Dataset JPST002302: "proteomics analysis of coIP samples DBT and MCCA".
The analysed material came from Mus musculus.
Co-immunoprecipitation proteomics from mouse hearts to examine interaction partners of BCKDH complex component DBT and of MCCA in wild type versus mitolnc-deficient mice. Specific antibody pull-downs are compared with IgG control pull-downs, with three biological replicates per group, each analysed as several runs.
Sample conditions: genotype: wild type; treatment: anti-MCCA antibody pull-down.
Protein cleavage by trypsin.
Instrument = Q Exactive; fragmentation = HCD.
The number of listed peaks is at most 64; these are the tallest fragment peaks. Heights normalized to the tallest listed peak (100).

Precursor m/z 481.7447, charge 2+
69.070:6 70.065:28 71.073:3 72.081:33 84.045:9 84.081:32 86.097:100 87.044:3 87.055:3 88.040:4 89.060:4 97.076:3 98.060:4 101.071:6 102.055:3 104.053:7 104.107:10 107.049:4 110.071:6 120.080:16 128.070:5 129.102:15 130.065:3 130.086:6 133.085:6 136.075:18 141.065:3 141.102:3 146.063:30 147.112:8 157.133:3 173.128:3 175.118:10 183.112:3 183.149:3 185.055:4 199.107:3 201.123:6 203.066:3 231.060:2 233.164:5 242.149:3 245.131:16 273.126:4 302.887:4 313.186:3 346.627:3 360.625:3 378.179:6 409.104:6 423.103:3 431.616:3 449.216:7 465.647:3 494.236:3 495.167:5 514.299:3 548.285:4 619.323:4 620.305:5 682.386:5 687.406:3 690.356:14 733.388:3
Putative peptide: (ac)-MVAAVAC(cam)AK
Confidence in the match: 0.70
Alternative assignments: something else (0.30)
Measured neutral mass: 961.475 Da
Annotation:
ion	m/z
y1	147.112
y3	378.179
y4	449.216
y5	548.285
y6	619.323
y7	690.356
b2	273.126
y1-18	129.102
y1-17	130.086
y2-17	201.123
a1	146.063
a2	245.131
int(VAA)	242.149
int(AAVA)	313.186
immonium V	72.081
immonium K-17	84.081
immonium M	104.053